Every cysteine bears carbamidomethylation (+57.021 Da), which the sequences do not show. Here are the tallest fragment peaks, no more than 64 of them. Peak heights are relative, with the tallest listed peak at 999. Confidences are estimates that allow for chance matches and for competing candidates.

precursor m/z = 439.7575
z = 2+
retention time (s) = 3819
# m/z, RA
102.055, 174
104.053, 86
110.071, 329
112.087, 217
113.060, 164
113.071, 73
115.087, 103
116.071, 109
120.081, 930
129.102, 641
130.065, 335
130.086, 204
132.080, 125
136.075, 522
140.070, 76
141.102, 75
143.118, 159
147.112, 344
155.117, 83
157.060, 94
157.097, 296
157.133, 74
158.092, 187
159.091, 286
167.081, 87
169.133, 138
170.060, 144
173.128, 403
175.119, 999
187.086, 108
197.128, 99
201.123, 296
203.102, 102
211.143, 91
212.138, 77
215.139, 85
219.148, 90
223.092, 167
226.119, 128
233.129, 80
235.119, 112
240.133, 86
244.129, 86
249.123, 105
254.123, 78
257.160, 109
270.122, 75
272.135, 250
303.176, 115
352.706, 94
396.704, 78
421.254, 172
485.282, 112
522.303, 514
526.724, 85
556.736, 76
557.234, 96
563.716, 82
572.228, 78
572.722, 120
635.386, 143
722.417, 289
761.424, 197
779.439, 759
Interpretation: VGSLTFVR (confidence 0.99)
Theoretical neutral mass: 877.5022 Da
Precursor mass error: -1.9 ppm
Share of listed intensity explained: 53%
Backbone bonds with an ion: 6 of 7
Precursor neutral mass: 877.500 Da
Order not fixed by the main ion series: F6-V7
Assignments: 175.119 [y1], 120.081 [immonium F], 779.439 [y7], 129.102 [a2], 522.303 [y4], 173.128 [int(SL-CO)], 201.123 [int(SL)], 157.097 [b2], 722.417 [y6], 112.087 [immonium R-NH3], 761.424 [y7-H2O], 158.092 [y1-NH3], 421.254 [y3], 635.386 [y5], 226.119 [b3-H2O], 257.160 [y2-NH3], 249.123 [int(TF)], 197.128 [int(LT-H2O)], 352.706 [y6-H2O^2], 244.129 [b3], 215.139 [int(LT)]

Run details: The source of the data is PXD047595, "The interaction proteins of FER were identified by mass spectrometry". The sample analysed here came from Arabidopsis thaliana. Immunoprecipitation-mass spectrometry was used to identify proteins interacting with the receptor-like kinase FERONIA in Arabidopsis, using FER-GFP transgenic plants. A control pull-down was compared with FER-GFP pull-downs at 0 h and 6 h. The sample: genotype: FER-GFP transgenic; treatment: FER-GFP pull-down. Digested with trypsin. Recorded with HCD fragmentation (instrument: Q Exactive Plus).